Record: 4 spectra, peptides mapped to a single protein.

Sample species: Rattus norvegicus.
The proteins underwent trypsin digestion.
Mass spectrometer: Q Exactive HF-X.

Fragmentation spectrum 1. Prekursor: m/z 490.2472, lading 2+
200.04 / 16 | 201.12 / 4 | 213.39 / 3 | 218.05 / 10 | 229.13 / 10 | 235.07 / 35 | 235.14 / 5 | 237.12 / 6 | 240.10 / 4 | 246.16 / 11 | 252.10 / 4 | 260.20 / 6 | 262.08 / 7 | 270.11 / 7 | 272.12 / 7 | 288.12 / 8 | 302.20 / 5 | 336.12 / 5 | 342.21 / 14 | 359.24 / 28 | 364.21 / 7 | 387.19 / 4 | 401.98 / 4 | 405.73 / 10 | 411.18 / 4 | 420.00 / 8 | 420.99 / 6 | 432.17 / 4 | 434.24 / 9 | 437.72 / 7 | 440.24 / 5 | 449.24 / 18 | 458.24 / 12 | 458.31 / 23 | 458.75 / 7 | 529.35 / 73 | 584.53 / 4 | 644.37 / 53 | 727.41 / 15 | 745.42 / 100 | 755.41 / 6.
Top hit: SM[Oxidation]TDAVLAR
Probability: 99%
Also possible: -
Fragment matches: 246.16 y_2, 359.24 y_3, 458.31 y_4, 529.35 y_5, 644.37 y_6, 745.42 y_7, 235.07 b_2, 336.12 b_3, 229.13 y_2-17, 342.21 y_3-17, 727.41 y_7-18, 364.21 y_7-18^2+, 437.72 y_8-18^2+, 270.11 internal-TDA-18, 288.12 internal-TDA, 387.19 internal-TDAV

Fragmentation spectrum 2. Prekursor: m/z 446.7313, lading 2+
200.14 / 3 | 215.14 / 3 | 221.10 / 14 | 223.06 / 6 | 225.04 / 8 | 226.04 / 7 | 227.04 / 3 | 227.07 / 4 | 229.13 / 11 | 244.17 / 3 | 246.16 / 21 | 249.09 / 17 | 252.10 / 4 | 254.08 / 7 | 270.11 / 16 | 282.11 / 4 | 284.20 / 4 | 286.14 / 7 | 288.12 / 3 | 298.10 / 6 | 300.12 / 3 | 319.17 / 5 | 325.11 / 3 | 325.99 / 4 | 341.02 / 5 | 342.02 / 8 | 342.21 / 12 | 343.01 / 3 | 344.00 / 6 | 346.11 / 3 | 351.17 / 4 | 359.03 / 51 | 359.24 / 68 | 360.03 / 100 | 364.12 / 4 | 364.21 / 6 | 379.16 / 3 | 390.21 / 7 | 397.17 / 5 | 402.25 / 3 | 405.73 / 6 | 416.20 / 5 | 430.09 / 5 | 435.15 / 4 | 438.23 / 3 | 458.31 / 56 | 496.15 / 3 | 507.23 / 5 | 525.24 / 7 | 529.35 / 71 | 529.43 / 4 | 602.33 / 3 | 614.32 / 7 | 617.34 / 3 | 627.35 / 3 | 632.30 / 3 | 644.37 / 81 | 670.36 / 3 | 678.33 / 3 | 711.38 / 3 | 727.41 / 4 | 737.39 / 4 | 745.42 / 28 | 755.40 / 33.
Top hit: M[Oxidation]TDAVLAR
Probability: 99%
Also possible: -
Fragment matches: 246.16 y_2, 359.24 y_3, 458.31 y_4, 529.35 y_5, 644.37 y_6, 745.42 y_7, 249.09 b_2, 364.12 b_3, 435.15 b_4, 229.13 y_2-17, 342.21 y_3-17, 627.35 y_6-17, 727.41 y_7-18, 364.21 y_7-18^2+, 300.12 b_3-64, 346.11 b_3-18, 270.11 internal-TDA-18, 286.14 internal-DAV, 288.12 internal-TDA

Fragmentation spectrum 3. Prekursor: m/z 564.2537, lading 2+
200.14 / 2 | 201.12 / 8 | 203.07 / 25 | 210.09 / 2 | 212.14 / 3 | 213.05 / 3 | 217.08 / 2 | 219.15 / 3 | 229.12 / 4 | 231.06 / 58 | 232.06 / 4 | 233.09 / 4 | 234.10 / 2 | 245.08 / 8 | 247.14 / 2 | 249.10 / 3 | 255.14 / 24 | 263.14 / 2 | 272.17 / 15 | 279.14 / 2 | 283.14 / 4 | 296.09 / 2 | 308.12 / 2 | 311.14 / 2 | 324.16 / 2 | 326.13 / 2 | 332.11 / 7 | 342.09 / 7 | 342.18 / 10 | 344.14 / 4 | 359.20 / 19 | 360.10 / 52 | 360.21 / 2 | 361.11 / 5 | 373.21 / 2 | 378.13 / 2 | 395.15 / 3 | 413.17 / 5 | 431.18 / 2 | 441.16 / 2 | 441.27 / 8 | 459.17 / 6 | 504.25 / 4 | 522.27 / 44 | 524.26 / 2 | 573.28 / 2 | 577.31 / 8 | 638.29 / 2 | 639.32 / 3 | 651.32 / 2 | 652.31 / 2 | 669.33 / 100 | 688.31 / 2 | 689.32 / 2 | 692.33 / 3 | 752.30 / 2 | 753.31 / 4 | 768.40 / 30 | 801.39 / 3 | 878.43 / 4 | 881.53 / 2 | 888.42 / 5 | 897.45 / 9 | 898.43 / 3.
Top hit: DDEVFYSPR
Probability: 99%
Also possible: -
Fragment matches: 272.17 y_2, 359.20 y_3, 522.27 y_4, 669.33 y_5, 768.40 y_6, 897.45 y_7, 231.06 b_2, 360.10 b_3, 459.17 b_4, 255.14 y_2-17, 342.18 y_3-17, 504.25 y_4-18, 651.32 y_5-18, 652.31 y_5-17, 213.05 b_2-18, 342.09 b_3-18, 441.16 b_4-18, 203.07 a_2, 332.11 a_3, 283.14 internal-FY-28, 311.14 internal-FY

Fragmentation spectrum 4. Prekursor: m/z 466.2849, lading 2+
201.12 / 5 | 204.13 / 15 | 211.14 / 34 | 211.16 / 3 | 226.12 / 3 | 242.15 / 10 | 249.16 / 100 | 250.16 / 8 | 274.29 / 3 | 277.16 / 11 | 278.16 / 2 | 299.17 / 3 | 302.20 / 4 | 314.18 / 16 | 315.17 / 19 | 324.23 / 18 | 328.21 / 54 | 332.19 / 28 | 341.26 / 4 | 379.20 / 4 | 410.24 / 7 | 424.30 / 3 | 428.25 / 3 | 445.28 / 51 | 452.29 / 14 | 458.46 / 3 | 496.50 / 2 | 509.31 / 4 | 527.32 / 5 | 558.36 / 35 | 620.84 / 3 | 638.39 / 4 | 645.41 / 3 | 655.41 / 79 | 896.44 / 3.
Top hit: YLPLLQGK
Probability: 99%
Also possible: -
Fragment matches: 332.19 y_3, 445.28 y_4, 558.36 y_5, 655.41 y_6, 328.21 y_6^2+, 277.16 b_2, 314.18 y_3-18, 315.17 y_3-17, 428.25 y_4-17, 638.39 y_6-17, 249.16 a_2, 242.15 internal-LQ, 299.17 internal-LQG, 324.23 internal-LPL, 509.31 internal-PLLQG

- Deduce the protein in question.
  Ornithine transcarbamylase, mitochondrial (Otc, P00481).

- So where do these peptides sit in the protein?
  YLPLLQGK (73-80), SMTDAVLAR (133-141), MTDAVLAR (134-141), DDEVFYSPR (312-320).

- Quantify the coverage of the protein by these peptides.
  26/354 residues (7%).